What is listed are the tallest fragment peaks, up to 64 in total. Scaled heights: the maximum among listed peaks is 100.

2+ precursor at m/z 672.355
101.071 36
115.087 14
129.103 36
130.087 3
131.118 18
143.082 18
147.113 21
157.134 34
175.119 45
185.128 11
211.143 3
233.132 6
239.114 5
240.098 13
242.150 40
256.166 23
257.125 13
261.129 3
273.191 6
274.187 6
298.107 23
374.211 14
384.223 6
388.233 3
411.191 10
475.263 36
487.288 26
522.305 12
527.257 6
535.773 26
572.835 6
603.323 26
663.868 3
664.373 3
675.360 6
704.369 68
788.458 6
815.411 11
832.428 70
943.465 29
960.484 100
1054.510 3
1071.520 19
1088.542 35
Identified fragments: y1 +R (175.12); y2 +V (274.19); y3 +N (388.23); y4 +S (475.26); y5 +Q (603.32); y6 +T (704.37); y7 +Q (832.43); y8 +Q (960.48); y9 +Q (1088.54); b2 +AA (143.08); b3 +L (256.17); b4 +Q (384.22); y8-NH3 (943.47); y9-NH3 (1071.52); y9-H2O++ (535.77); a2 (115.09); AL-CO internal (157.13); AL internal (185.13); LQ internal (242.15); QQ internal (257.13); imm(Q) (101.07)
First choice: AALQQQTQSNVR
Confidence in the match: almost certain, 99%
Molecular formula: C54H94N20O20
Calculated mass: 1342.6953 Da
Backbone bonds with an ion: 10 of 11
Protein: Nucleolar complex protein 2 (LMXM_18_1610, E9ARU5)
Position in protein: 369-380
Taxon: Leishmania mexicana
Precursor neutral mass: 1342.695 Da
Order not shown by the fragments: none

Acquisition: The material is from Leishmania mexicana MHOM/GT/2001/U1103. The sample: run type: fraction series; time: promastigote stage; material: deflagellated cell bodies; extract: detergent-soluble (1% octylglucoside supernatant); fraction: gel slice 3. Peptides were produced with trypsin as the protease. Data acquired on Q Exactive.